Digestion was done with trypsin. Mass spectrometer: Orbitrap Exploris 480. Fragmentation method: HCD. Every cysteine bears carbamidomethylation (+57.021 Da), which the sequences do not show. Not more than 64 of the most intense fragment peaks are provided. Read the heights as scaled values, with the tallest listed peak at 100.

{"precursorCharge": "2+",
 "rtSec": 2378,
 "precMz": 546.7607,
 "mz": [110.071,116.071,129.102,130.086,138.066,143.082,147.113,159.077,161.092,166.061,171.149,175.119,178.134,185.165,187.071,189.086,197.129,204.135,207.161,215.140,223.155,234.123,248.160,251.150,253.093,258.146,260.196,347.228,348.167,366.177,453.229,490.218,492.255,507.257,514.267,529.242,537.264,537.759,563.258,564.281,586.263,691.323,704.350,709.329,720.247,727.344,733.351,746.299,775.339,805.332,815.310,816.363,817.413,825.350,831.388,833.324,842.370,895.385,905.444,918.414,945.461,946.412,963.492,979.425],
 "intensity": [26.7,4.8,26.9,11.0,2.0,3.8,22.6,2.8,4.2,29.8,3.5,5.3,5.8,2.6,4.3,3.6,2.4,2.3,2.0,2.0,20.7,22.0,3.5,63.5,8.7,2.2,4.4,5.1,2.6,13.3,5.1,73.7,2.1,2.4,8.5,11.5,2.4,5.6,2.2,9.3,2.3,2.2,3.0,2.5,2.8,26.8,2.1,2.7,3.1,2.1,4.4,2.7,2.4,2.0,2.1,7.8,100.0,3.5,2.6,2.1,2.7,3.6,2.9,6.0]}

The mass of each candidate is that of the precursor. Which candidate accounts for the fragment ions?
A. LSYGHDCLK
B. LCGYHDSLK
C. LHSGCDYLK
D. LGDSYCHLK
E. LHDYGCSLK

E

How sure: high, 99%
What each peak is:
imm H 110.07
y1-H2O 129.10
y1-NH3 130.09
y1 147.11
a2 223.16
b2 251.15
int(HD) 253.09
y2 260.20
y3 347.23
b3-H2O 348.17
b3 366.18
y8 2+ 490.22
y4 507.26
b4 529.24
parent-H2O 2+ 537.76
y5 564.28
b5 586.26
y6-H2O 709.33
y6 727.34
b6 746.30
a7 805.33
b7-H2O 815.31
y7-NH3 825.35
b7 833.32
y7 842.37
a8 918.41
b8 946.41
y8 979.43